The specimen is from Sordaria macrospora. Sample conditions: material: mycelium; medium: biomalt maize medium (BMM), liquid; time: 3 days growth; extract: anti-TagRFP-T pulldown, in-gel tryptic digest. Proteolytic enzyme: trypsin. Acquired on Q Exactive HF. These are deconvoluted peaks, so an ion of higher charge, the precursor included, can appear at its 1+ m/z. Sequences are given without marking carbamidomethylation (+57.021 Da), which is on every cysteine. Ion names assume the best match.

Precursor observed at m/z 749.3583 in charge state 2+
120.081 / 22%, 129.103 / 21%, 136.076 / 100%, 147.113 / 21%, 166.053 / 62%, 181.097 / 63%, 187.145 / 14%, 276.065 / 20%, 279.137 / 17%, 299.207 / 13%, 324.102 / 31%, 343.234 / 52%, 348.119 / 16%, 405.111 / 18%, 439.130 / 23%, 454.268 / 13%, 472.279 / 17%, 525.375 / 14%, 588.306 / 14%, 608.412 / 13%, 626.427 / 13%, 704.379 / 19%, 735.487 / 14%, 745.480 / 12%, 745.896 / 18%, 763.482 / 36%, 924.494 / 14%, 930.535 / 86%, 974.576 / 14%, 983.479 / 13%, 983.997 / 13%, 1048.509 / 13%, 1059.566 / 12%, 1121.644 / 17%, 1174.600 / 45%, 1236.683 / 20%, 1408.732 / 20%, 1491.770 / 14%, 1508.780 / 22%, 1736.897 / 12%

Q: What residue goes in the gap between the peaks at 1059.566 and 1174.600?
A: The gap equals 115.034 and corresponds to aspartate (D), which has a residue mass of 115.027.

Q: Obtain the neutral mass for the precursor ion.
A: Applying (m/z − 1.00728) × 2 yields 1496.702 Da.

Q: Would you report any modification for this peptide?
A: No modifications to list.

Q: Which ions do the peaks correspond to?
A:
ion	m/z
imm. F	120.081
y1-H2O	129.103
imm. Y	136.076
y1	147.113
internal-CD	276.065
b2	324.102
y3	343.234
internal-CDE	405.111
b3	439.130
y4-H2O	454.268
y4	472.279
internal-PFTIE	588.306
y8	930.535
y9	1059.566
y10	1174.600

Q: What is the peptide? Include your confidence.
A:
#1 YCDEPFTIEPVK (prob. 90%)

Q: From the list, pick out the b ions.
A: b2 and b3.

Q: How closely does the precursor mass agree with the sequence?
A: Calc. m/z 749.3501, error +10.9 ppm.

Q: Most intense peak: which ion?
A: Peak at m/z 136.076, assigned imm. Y: the immonium ion of tyrosine.